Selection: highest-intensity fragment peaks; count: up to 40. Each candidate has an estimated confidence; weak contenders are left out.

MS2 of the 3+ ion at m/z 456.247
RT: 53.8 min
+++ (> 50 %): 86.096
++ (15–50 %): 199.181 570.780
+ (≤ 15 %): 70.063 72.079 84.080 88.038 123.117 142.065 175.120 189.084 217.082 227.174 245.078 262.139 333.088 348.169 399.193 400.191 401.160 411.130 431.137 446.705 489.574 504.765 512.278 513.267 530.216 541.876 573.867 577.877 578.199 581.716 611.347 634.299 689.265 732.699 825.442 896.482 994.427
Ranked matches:
1) LIDEADVVLHDK - 99%
Elemental formula: C60H99N15O21
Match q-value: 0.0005
Source protein: uroporphyrinogen-III C-methyltransferase (cobA, I3R0R9)
Residues the ladder does not order: D6-V7, D11-K12
Fragment assignments: imm(V) 72.079, imm(K-NH3) 84.080, imm(L/I) 86.096, imm(D) 88.038, a2 199.181, int DE-CO 217.082, b2 227.174, int DE 245.078, y2 262.139, y3 399.193, int DEAD 431.137, y4 512.278, y9++ 513.267, y10++ 570.780, y5 611.347, y7 825.442, y8 896.482

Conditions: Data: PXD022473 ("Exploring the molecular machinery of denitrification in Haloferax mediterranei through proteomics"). The sample originates from Haloferax mediterranei ATCC 33500. Proteins were cut into peptides with trypsin. The peptide ions were fragmented by CID.